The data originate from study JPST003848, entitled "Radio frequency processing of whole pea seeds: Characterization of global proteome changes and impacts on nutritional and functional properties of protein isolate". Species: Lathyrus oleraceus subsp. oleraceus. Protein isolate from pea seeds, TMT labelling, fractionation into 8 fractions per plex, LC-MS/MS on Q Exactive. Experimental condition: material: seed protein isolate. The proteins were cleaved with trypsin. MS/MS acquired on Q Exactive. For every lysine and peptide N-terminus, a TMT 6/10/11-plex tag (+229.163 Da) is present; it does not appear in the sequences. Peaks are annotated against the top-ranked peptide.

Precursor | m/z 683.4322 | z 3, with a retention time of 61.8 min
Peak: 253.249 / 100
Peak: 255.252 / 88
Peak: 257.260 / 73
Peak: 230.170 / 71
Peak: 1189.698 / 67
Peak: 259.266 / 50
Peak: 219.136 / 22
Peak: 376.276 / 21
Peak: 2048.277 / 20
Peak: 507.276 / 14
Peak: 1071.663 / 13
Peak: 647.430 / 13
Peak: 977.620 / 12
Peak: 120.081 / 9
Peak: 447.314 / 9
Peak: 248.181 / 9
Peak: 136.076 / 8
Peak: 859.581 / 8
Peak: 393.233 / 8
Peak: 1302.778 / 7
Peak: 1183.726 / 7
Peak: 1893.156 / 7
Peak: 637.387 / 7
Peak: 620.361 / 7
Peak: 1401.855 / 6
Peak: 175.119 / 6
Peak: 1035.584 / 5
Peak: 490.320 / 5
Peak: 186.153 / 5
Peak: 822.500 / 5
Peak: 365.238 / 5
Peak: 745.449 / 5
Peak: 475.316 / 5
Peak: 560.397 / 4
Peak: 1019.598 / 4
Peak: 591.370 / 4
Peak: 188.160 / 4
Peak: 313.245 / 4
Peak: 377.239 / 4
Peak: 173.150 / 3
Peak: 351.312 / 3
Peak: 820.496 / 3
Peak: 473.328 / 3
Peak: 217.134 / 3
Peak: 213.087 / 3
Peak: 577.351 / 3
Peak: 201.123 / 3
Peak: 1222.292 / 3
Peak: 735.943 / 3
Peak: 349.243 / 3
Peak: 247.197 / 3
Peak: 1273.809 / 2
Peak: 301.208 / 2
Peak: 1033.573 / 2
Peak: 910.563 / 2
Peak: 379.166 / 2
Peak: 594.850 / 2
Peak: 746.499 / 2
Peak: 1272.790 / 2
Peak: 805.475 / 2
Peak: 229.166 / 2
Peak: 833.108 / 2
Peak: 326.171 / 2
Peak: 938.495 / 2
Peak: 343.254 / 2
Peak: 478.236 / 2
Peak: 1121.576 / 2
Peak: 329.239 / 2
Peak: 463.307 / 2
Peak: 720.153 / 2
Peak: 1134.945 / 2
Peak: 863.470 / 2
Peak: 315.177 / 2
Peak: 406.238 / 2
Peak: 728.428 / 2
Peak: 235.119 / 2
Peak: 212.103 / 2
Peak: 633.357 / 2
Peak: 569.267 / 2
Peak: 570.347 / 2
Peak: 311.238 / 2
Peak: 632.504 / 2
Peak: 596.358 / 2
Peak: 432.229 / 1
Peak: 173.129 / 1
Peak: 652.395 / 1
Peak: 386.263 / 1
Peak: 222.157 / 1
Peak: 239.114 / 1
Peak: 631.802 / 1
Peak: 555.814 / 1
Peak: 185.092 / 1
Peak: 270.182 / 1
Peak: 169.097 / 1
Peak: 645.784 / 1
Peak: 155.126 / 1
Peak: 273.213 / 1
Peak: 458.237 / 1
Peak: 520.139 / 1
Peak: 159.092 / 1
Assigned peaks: 376.276 (y(1) +K); 447.314 (y(2) +A); 560.397 (y(3) +L); 647.430 (y(4) +S); 746.499 (y(5) +V); 859.581 (y(6) +L); 1071.663 (y(8) +PD); 393.233 (b(1) +Y); 507.276 (b(2) +N); 620.361 (b(3) +I); 977.620 (b(4) +K); 1189.698 (b(6) +PD); 1302.778 (b(7) +L); 1401.855 (b(8) +V); 735.943 (b(9)-H2O++); 365.238 (a(1)); 2048.277 (p); 326.171 (PDL internal); 570.347 (KPD internal); 136.076 (Imm-Y); 230.170 (tag ion)
Assignment: YNIKPDLVSLAK - 0.99
Molecular formula: C87[13C]12H165N18[15N]3O24
Theoretical neutral mass: 2047.2650 Da
Protein's organism: Pisum sativum
Neutral mass: 2047.275 Da